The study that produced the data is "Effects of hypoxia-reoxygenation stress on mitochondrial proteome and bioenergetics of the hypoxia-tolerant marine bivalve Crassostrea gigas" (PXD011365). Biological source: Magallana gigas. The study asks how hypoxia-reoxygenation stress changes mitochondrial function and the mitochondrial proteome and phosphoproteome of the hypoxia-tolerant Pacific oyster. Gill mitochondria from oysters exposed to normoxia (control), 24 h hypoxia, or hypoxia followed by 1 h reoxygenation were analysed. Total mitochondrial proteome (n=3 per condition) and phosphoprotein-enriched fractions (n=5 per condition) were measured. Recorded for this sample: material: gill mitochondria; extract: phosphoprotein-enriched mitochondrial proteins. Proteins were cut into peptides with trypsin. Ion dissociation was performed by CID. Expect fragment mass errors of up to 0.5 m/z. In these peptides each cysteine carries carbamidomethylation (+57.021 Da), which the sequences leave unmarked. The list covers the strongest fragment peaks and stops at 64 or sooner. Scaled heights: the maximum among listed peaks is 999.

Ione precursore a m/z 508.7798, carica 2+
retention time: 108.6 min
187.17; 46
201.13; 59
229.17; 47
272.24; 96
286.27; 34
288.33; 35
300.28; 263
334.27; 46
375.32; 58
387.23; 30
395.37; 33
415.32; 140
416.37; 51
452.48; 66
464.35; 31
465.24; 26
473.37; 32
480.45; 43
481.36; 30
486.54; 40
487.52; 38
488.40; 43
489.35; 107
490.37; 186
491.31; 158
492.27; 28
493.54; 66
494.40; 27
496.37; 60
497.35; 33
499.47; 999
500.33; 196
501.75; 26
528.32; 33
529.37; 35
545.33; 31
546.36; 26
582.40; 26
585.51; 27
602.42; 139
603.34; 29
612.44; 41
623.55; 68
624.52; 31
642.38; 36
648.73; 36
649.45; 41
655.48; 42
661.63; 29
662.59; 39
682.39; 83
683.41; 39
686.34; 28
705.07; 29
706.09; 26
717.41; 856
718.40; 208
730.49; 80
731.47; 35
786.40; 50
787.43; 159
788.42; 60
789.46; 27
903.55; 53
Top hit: LWDLNSLR
Assignment confidence: 0.99
Modifications: none; Error: -0.0 ppm; Share of listed intensity explained: 56%; Cleavages seen: 6 of 7
Ions assigned:
187.17; 46 ?
201.13; 59 ?
229.17; 47 ?
272.24; 96 a2
286.27; 34 ?
288.33; 35 y2
300.28; 263 b2
334.27; 46 ?
375.32; 58 y3
387.23; 30 a3
395.37; 33 ?
415.32; 140 b3
416.37; 51 b3+i
452.48; 66 ?
464.35; 31 ?
465.24; 26 ?
473.37; 32 ?
480.45; 43 ?
481.36; 30 ?
486.54; 40 ?
487.52; 38 ?
488.40; 43 ?
489.35; 107 y4
490.37; 186 ?
491.31; 158 ?
492.27; 28 ?
493.54; 66 ?
494.40; 27 ?
496.37; 60 ?
497.35; 33 ?
499.47; 999 prec-H2O^2
500.33; 196 ?
501.75; 26 ?
528.32; 33 b4
529.37; 35 ?
545.33; 31 ?
546.36; 26 ?
582.40; 26 ?
585.51; 27 ?
602.42; 139 y5
603.34; 29 y5+i
612.44; 41 ?
623.55; 68 ?
624.52; 31 ?
642.38; 36 b5
648.73; 36 ?
649.45; 41 ?
655.48; 42 ?
661.63; 29 ?
662.59; 39 ?
682.39; 83 ?
683.41; 39 ?
686.34; 28 ?
705.07; 29 ?
706.09; 26 ?
717.41; 856 y6
718.40; 208 y6+i
730.49; 80 ?
731.47; 35 ?
786.40; 50 ?
787.43; 159 ?
788.42; 60 ?
789.46; 27 ?
903.55; 53 y7